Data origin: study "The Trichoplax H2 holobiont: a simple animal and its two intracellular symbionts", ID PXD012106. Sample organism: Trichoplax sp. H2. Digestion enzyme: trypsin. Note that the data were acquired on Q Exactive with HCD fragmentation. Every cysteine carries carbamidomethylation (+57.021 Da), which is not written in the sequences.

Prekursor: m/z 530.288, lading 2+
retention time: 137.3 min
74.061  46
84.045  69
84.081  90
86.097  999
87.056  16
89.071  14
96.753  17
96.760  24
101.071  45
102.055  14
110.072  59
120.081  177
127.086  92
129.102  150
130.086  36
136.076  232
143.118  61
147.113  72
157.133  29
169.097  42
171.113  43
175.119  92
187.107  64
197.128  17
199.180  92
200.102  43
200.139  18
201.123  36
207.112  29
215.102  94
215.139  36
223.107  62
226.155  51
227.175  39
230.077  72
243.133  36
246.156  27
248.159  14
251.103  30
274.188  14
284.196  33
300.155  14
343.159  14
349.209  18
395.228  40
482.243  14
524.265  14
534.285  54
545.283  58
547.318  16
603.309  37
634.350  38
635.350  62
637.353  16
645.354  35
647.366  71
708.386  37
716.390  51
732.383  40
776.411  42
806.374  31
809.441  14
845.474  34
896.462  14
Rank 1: VDLSDVNAVK
Confidence in the match: highly likely
PTMs: none
Molecular formula: C45H78N12O17
Theoretical neutral mass: 1058.5608 Da
Bonds covered: 4 of 9
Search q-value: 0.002
Protein match: Methionine adenosyltransferase 2 subunit beta (TRIADDRAFT_25402, B3RYK5)
Protein positions: 44-53
Measured neutral mass: 1058.561 Da
Annotated peaks: 147.113: y(1)+ | 645.354: y(6)+ | 732.383: y(7)+ | 845.474: y(8)+ | 215.102: b(2)+ | 129.102: y(1)-H2O+ | 130.086: y(1)-NH3+ | 187.107: a(2)+ | 84.081: imm(K-NH3) | 86.097: imm(L/I) | 87.056: imm(N)